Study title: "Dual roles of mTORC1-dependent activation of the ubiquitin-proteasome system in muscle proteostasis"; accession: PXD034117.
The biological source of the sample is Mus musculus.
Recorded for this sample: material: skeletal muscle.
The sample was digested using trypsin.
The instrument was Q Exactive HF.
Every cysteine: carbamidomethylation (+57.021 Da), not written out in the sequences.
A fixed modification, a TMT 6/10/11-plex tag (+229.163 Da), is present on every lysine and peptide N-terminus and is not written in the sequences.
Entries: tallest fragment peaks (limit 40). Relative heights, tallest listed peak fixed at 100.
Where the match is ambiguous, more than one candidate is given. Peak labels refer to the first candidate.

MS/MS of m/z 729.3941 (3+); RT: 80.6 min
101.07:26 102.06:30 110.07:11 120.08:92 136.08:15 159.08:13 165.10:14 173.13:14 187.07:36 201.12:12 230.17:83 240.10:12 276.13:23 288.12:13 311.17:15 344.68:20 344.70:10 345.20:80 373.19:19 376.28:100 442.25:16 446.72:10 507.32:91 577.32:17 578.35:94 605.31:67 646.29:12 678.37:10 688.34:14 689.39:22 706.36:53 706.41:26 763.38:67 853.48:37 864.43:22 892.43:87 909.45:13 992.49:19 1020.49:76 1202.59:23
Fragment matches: 101.07 = imm. Q | 102.06 = imm. E | 120.08 = imm. F | 136.08 = imm. Y | 159.08 = TG internal | 173.13 = IS-CO internal | 187.07 = GE internal | 201.12 = IS internal | 230.17 = tag ion | 276.13 = FQ internal | 288.12 = TGE internal | 345.20 = b1 | 376.28 = y1 | 442.25 = b2 | 507.32 = y2 | 577.32 = a3 | 578.35 = y3 | 605.31 = b3 | 678.37 = a4 | 689.39 = y4-NH3 | 706.36 = b4 | 706.41 = y4 | 763.38 = b5 | 853.48 = y5 | 864.43 = a6 | 892.43 = b6 | 992.49 = a7 | 1020.49 = b7 | 1202.59 = b9-H2O
Peptide call: DPYTGEQISLFQAMK
Estimated confidence: 0.99
Modified residues: only the fixed ones | Theoretical neutral mass: 2185.1495 Da | Precursor error: +5.0 ppm | Share of listed intensity explained: 89% | Protein: Plectin (Plec, Q9QXS1) | Location: 2923-2937 | Taxon: Mus musculus | Residues the ladder does not order: I8-L10